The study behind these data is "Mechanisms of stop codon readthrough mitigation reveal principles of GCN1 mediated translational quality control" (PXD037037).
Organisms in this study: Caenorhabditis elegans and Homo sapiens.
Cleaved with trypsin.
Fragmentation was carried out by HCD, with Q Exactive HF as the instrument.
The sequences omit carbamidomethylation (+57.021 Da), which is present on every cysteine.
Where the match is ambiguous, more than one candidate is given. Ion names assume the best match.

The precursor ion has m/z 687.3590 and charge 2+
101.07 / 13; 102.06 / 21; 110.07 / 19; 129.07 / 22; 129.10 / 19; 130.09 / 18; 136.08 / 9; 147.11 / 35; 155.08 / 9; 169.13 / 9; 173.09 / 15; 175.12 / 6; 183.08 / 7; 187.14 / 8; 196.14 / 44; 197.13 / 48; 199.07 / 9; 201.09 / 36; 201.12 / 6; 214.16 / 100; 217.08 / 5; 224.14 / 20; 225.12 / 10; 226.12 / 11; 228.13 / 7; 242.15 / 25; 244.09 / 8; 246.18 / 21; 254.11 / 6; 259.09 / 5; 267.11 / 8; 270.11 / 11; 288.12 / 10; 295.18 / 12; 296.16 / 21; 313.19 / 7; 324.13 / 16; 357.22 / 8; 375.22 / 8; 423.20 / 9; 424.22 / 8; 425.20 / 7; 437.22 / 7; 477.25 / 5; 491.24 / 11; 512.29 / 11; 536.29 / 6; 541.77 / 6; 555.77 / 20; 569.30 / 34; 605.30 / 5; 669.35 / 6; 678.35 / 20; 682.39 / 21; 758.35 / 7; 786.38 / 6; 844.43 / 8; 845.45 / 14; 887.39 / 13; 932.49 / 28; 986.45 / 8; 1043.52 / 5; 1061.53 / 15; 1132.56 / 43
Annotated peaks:
| m/z | ion |
|---|---|
| 147.11 | y(1) |
| 246.18 | y(2) |
| 375.22 | y(3) |
| 569.30 | y(5) |
| 682.39 | y(6) |
| 845.45 | y(7) |
| 932.49 | y(8) |
| 1061.53 | y(9) |
| 1132.56 | y(10) |
| 242.15 | b(2) |
| 313.19 | b(3) |
| 129.10 | y(1)-H2O |
| 130.09 | y(1)-NH3 |
| 357.22 | y(3)-H2O |
| 1043.52 | y(9)-H2O |
| 224.14 | b(2)-H2O |
| 225.12 | b(2)-NH3 |
| 295.18 | b(3)-H2O |
| 296.16 | b(3)-NH3 |
| 424.22 | b(4)-H2O |
| 425.20 | b(4)-NH3 |
| 844.43 | b(8)-H2O |
| 491.24 | b(9)-H2O++ |
| 555.77 | b(10)-H2O++ |
| 605.30 | b(11)-H2O++ |
| 101.07 | a(1) |
| 214.16 | a(2) |
| 678.35 | prec-H2O++ |
| 173.09 | internal-AE-CO |
| 183.08 | internal-AE-H2O |
| 199.07 | internal-ES-H2O |
| 201.09 | internal-AE |
| 217.08 | internal-ES |
| 267.11 | internal-HE |
| 270.11 | internal-AES-H2O |
| 288.12 | internal-AES |
| 324.13 | internal-GHE |
| 423.20 | internal-GHEV |
| 437.22 | internal-LGHE |
| 102.06 | Imm-E |
| 110.07 | Imm-H |
| 136.08 | Imm-Y |
Match: QIAESYLGHEVK
Probability: 99%
Chemical formula: C61H96N16O20 | Bonds covered: 9 of 11 | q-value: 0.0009 | Species: Caenorhabditis elegans | Order taken from the database: Q1-I2, G8-H9